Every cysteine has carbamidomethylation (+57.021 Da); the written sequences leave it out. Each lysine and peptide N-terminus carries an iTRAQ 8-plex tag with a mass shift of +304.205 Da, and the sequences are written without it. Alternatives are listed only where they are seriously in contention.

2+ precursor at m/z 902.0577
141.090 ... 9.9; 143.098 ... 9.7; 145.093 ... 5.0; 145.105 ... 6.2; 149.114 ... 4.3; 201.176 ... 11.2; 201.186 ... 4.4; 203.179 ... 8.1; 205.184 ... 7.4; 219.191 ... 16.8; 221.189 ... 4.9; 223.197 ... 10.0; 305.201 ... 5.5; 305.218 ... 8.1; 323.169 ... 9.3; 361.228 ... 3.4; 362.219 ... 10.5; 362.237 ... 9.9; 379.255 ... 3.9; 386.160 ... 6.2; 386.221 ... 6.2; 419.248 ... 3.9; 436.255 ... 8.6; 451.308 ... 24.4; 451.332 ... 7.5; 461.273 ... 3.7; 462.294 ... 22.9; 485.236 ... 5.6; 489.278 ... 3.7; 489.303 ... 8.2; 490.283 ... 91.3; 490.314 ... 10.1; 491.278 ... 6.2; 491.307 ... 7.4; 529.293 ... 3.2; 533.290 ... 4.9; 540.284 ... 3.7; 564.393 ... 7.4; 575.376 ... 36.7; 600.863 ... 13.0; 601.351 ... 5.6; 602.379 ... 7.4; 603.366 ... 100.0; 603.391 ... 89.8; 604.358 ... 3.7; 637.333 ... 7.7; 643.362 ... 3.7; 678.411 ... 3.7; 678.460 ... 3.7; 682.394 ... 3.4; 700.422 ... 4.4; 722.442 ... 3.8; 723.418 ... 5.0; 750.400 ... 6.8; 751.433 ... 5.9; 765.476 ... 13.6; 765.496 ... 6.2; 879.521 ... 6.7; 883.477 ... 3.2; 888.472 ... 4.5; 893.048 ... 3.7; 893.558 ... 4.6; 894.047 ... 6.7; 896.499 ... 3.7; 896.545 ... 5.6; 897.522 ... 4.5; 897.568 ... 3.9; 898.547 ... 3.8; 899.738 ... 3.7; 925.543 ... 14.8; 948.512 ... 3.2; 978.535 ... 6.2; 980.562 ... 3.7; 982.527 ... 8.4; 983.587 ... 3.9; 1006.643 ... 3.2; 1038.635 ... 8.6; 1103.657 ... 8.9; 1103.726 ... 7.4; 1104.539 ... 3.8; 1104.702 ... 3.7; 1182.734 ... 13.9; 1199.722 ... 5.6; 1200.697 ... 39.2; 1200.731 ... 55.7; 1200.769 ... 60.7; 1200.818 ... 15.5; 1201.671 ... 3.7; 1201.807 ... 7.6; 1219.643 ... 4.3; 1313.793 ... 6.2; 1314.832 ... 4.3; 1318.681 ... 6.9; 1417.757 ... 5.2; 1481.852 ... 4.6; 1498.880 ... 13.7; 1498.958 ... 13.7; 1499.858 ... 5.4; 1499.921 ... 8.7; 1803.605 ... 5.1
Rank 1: GQIPPQISNLK (prob. 0.99)
Mods: only the fixed ones
Formula: C67[13C]14H139N21[15N]2O22
Monoisotopic mass: 1802.0875 Da
Precursor error: +7.4 ppm
Share of listed intensity explained: 41%
Cleavages seen: 8 of 10
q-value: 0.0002
Explained peaks:
451.308	y1
564.393	y2
765.476	y4
1103.657	y7
1200.731	y8
600.863	y8(2+)
1313.793	y9
362.237	b1
490.283	b2
603.366	b3
700.422	b4
925.543	b6
1038.635	b7
1182.734	y8-18
462.294	a2
575.376	a3
893.048	prec-18(2+)
323.169	internal PPQ
436.255	internal QIPP

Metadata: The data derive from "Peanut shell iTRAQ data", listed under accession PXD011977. organism=Arachis hypogaea. Conditions of this sample: run type: fraction series; material: shell; extract: high-pH reversed-phase peptide fraction; itraq channels: mixed treatment conditions. Digestion of the proteins employed trypsin. The instrument used was TripleTOF 5600.